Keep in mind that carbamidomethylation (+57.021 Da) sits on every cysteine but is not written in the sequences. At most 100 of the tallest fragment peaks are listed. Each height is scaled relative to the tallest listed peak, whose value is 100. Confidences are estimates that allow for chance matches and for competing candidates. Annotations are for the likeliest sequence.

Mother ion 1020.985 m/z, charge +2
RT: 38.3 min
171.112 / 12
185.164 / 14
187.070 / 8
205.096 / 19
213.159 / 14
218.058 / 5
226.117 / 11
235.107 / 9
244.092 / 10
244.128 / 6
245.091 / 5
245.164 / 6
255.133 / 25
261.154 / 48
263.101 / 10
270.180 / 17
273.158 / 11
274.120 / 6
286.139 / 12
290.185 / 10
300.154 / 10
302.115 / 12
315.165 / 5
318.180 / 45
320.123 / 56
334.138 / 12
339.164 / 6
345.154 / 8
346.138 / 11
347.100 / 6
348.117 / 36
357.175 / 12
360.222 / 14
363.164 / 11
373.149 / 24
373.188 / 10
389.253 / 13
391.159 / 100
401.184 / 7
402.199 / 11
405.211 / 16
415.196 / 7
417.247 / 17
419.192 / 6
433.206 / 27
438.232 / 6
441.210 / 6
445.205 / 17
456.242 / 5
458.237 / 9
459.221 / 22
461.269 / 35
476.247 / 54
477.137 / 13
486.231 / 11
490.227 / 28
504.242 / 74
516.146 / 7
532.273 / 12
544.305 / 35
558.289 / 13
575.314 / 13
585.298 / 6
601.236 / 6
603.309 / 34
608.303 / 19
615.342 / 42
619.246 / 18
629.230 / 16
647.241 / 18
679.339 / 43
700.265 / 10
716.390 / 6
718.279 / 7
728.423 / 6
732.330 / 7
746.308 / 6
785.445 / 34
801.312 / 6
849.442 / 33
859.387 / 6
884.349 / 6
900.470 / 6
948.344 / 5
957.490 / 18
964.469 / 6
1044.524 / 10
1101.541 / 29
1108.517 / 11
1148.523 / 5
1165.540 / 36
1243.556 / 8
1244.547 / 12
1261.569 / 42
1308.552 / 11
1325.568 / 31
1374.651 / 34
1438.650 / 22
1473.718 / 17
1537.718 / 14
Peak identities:
261.154,y2 +NK
360.222,y3 +V
461.269,y4 +T
608.303,y5 +M(ox)
679.339,y6 +A
849.442,y8 +GI
964.469,y9 +N(deam)
1108.517,y11 +SG
1165.540,y12 +G
1325.568,y13 +C
1438.650,y14 +I
1537.718,y15 +V
187.070,b2 +AD
334.138,b3 +F
391.159,b4 +G
504.242,b5 +I
603.309,b6 +V
716.390,b7 +I
244.128,y2-NH3
544.305,y5-CH4SO
615.342,y6-CH4SO
728.423,y7-CH4SO
785.445,y8-CH4SO
900.470,y9-CH4SO
957.490,y10-CH4SO
1044.524,y11-CH4SO
1101.541,y12-CH4SO
1148.523,y12-NH3
1261.569,y13-CH4SO
1308.552,y13-NH3
1374.651,y14-CH4SO
1473.718,y15-CH4SO
373.149,b4-H2O
486.231,b5-H2O
585.298,b6-H2O
363.164,a4
476.247,a5
575.314,a6
270.180,internal-GIV
286.139,internal-N(deam)GI
315.165,internal-TVN
318.180,internal-FGI
320.123,internal-DFG
357.175,internal-N(deam)GIA
373.188,internal-VIC
417.247,internal-FGIV
419.192,internal-AM(ox)TV
433.206,internal-DFGI
Peptide: ADFGIVICGSGN(deam)GIAM(ox)TVNK
Certainty: near certain
Mods: deamidation on N12 and oxidation on M16; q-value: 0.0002; Protein: Sugar-phosphate isomerase, RpiB/LacA/LacB family (Fjoh_1019, A5FL61); Protein positions: 58-77; Species: Flavobacterium johnsoniae; Measured neutral mass: 2039.955 Da

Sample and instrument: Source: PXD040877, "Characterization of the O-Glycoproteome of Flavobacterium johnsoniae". Origin (species): Flavobacterium johnsoniae UW101. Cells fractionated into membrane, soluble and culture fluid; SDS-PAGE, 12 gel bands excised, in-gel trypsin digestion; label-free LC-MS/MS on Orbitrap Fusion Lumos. Sample conditions: strain: UW101; material: soluble fraction; extract: SDS-PAGE gel bands, trypsin digest. Protease for the digest: trypsin. Spectra were acquired on Orbitrap Fusion Lumos.